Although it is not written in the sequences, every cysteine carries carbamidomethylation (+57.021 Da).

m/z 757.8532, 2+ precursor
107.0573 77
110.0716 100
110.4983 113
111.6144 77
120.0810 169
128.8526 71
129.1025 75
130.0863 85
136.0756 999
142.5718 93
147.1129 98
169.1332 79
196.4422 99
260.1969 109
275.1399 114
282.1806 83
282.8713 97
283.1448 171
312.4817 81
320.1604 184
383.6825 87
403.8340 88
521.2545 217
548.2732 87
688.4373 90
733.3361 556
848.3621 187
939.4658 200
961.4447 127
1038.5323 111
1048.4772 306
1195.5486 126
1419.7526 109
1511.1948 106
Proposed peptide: VGYFSLDPDSTADK 99%
Modifications: none
Protein match: Glutamine--tRNA ligase (QARS1, A0A671WX03)
Position in protein: 745-758
Observed mass: 1513.692 Da
Labelled peaks: {"y1": 147.1129, "y5": 521.2545, "y7": 733.3361, "y8": 848.3621, "y9": 961.4447, "y10": 1048.4772, "y11": 1195.5486, "b3": 320.1604, "y1-17": 130.0863, "a2": 129.1025, "immonium F": 120.0810, "immonium Y": 136.0756}

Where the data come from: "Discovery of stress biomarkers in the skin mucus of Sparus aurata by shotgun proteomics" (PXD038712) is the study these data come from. Origin (species): Sparus aurata. Sample conditions: material: skin mucus; treatment: hypoxia. The digestion used trypsin. The peptides were measured on Q Exactive.